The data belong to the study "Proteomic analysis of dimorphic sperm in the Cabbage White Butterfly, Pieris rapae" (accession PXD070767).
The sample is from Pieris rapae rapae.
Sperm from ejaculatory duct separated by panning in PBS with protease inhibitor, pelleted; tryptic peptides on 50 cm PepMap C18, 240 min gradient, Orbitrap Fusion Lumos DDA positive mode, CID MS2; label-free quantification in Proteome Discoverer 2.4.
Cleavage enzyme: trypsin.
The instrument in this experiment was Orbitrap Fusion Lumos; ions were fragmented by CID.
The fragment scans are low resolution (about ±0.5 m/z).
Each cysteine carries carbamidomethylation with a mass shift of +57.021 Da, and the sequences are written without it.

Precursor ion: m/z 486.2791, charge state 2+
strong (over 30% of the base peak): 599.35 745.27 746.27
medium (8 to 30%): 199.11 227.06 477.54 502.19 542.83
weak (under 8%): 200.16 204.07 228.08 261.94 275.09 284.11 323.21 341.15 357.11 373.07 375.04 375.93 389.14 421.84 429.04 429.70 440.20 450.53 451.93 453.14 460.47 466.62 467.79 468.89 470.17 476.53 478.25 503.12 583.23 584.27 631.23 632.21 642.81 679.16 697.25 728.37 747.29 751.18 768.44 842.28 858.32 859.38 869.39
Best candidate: IINELNAGK (prob. 99%)
Modified residues: none | Elemental formula: C42H74N12O14 | Calculated monoisotopic mass: 970.5447 Da | Precursor error: -1.1 ppm | Bond coverage: 7 of 8 | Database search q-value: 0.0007 | Source protein: Seminal fluid protein (A0A220K8L5) | Stretches of unproven order: G8-K9
Peak annotations:
mz,ion
199.11,a2+
204.07,y2+
227.06,b2+
275.09,y3+
323.21,b3-H2O+
341.15,b3+
373.07,y7++
389.14,y4+
429.70,y8++
453.14,b4-NH3+
470.17,b4+
502.19,y5+
503.12,y5+ 13C
583.23,b5+
584.27,b5+ 13C
631.23,y6+
632.21,y6+ 13C
697.25,b6+
745.27,y7+
746.27,y7+ 13C
858.32,y8+
859.38,y8+ 13C